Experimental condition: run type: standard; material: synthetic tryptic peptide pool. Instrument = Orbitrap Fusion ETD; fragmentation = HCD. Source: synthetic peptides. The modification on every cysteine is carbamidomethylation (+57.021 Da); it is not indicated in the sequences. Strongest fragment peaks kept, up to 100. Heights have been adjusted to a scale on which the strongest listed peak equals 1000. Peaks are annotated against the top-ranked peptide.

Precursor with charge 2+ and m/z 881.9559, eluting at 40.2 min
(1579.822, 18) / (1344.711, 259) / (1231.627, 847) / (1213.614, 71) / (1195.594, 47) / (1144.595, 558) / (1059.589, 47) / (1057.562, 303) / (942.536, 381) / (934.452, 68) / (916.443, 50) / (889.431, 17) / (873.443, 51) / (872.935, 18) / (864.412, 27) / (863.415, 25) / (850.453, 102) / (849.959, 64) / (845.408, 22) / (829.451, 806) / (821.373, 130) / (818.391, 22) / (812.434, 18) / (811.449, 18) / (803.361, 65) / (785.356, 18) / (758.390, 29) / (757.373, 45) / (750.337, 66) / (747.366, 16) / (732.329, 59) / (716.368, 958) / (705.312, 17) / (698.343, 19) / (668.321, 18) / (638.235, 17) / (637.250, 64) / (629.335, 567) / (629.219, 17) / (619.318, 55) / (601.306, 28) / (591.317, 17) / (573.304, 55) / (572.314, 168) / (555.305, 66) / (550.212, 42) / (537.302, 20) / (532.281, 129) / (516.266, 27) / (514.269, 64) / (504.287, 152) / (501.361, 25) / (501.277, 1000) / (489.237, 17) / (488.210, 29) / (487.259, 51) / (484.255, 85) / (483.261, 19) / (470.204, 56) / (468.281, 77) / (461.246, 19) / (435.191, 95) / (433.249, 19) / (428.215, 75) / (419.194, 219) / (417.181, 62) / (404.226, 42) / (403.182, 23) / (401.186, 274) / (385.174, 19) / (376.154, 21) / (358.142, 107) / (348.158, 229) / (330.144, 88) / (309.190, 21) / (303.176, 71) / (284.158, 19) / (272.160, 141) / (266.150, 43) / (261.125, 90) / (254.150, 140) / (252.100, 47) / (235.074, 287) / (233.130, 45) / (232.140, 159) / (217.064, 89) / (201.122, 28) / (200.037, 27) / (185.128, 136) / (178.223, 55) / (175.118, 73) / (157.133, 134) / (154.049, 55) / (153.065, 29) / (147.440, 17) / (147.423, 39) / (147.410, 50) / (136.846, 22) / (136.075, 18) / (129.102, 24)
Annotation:
  501.277 y5+
  716.368 y8+
  1231.627 y13+
  829.451 y9+
  629.335 y7+
  1144.595 y12+
  942.536 y10+
  1057.562 y11+
  401.186 b4-H2O+
  1344.711 y14+
  419.194 b4+
  572.314 y6+
  232.140 y2+
  504.287 a5+
  821.373 b8+
  532.281 b5+
  484.255 y5-NH3+
  175.118 y1+
  303.176 y3+
  1213.614 y13-H2O+
  934.452 b9+
  803.361 b8-H2O+
  514.269 b5-H2O+
  873.443 parent-NH3++
  916.443 b9-H2O+
  404.226 y4+
  201.122 b2+
  601.306 b6-H2O+
  403.182 internal LSSD
Interpretation: LSMSLSSDILSGAPTAGR, probability 99%
Molecular formula: C73H127N21O27S; Calculated monoisotopic mass: 1761.8931 Da; Explained intensity: 68%; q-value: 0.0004; Precursor neutral mass: 1761.897 Da